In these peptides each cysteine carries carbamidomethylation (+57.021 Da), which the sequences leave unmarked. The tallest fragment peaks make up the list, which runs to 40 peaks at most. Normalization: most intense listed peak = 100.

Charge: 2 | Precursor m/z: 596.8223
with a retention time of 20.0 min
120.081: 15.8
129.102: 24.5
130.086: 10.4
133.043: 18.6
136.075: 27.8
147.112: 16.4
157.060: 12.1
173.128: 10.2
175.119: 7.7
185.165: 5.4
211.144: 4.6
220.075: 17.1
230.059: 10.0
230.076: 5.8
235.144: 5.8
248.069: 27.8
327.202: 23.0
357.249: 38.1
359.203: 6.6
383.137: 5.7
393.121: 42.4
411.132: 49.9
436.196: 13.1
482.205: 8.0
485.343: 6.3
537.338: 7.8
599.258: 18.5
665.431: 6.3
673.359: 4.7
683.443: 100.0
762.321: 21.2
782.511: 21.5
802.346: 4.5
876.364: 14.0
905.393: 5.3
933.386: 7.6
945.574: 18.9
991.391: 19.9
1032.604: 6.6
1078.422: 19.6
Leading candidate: CSYVPTKPIK - 0.99
Formula: C54H89N13O15S | Error: -1.8 ppm | From protein: Filamin-C (FLNC, Q14315) | Residues: 728-737
Labelled peaks:
ion	m/z
y1-H2O	129.10
y1-NH3	130.09
a1	133.04
imm. Y	136.08
y1	147.11
internal PI	211.14
a2	220.08
b2-H2O	230.06
b2	248.07
internal PTK	327.20
y3	357.25
a3	383.14
b3-H2O	393.12
b3	411.13
y4	485.34
internal PTKPI	537.34
y6-H2O	665.43
y6	683.44
y7	782.51
y8	945.57
y9	1032.60

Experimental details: Material from Homo sapiens was analysed. Experimental condition: material: right atrium biopsy; clinical group: mitral valve regurgitation; fraction: 12. Enzyme: trypsin. MS/MS on Q Exactive, fragmentation by HCD.